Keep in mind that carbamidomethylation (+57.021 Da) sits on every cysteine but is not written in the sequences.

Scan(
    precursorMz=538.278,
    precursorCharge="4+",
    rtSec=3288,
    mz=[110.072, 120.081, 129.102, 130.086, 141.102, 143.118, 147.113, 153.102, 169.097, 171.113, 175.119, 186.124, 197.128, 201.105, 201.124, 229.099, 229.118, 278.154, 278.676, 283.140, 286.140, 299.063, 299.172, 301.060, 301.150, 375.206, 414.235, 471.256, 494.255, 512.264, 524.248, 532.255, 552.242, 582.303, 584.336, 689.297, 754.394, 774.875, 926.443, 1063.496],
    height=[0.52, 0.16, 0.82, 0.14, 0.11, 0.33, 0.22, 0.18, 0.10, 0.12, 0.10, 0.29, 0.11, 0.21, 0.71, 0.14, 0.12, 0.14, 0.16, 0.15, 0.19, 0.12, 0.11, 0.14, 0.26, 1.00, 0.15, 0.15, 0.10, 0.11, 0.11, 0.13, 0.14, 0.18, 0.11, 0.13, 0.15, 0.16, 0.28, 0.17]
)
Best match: GKDIGLQINFHGDELHPMK with an M+1 precursor
Estimated confidence: high
Elemental formula: C95H149N27O28S
Calculated monoisotopic mass: 2148.0786 Da
Cleavages seen: 12 of 18
Protein's organism: Homo sapiens
Measured neutral mass: 2149.083 Da (M+1 peak)
Stretches of unproven order: G1-K2, Q7-F10, G12-D13, E14-L15
Identified fragments: 147.113: y1; 278.154: y2; 375.206: y3; 512.264: y4; 754.394: y6; 926.443: y8; 1063.496: y9; 532.255: y9++; 186.124: b2; 301.150: b3; 414.235: b4; 471.256: b5; 584.336: b6; 129.102: y1-H2O; 130.086: y1-NH3; 494.255: y4-H2O; 774.875: y13-NH3++; 169.097: b2-NH3; 283.140: b3-H2O; 143.118: int(IG-CO); 171.113: int(IG); 201.105: int(PM-CO); 201.124: int(DI-CO); 229.099: int(PM); 229.118: int(DI); 286.140: int(DIG); 299.172: int(GLQ); 110.072: imm. H; 120.081: imm. F

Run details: Derived from Homo sapiens. The digest was prepared with trypsin. Peptides were fragmented with HCD.